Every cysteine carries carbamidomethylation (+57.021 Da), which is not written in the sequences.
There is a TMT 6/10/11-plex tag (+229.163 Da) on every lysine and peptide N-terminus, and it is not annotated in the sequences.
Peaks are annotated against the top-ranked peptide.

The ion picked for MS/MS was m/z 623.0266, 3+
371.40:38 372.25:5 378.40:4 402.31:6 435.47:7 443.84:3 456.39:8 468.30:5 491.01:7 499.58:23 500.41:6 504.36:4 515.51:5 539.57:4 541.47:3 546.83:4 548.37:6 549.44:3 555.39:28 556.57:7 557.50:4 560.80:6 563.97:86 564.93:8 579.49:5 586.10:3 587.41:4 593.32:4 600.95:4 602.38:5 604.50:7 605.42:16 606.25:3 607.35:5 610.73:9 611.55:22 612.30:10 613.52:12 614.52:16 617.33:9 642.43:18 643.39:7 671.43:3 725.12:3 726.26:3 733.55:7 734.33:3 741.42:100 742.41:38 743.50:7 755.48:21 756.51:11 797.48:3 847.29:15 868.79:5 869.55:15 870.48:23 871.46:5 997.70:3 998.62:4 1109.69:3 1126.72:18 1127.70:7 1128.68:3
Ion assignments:
741.42  y6
563.97  b7^2
742.41  y6 13C
371.40  y6^2
499.58  b6^2 or y8^2
870.48  y7
755.48  b4
1126.72  b7
642.43  b3
614.52  a3
847.29  b12^2
869.55  b5
613.52  y10^2
756.51  b4 13C
612.30  b8^2
617.33  precursor-H2O^3
456.39  b2
1127.70  b7 13C
643.39  b3 13C
402.31  y3
871.46  y7 13C
998.62  y8
797.48  b11^2
997.70  b6
Putative IDs: {"ILWLNQEPEIQVR": "99%"}
Precursor error: +0.7 ppm
Explained intensity: 68%
Bonds covered: 10 of 12
Organism: Homo sapiens
Measured neutral mass: 1866.058 Da

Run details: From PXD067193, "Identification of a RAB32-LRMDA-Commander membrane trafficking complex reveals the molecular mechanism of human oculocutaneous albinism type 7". The sample material stems from Homo sapiens. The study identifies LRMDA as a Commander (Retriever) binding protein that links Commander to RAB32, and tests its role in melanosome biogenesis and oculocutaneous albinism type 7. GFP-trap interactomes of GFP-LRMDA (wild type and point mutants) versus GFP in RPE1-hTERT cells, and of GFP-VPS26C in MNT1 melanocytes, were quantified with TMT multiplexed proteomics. enzyme=trypsin. MS2 fragmentation method: CID. Low-resolution MS/MS; allow 0.5 m/z on fragment masses.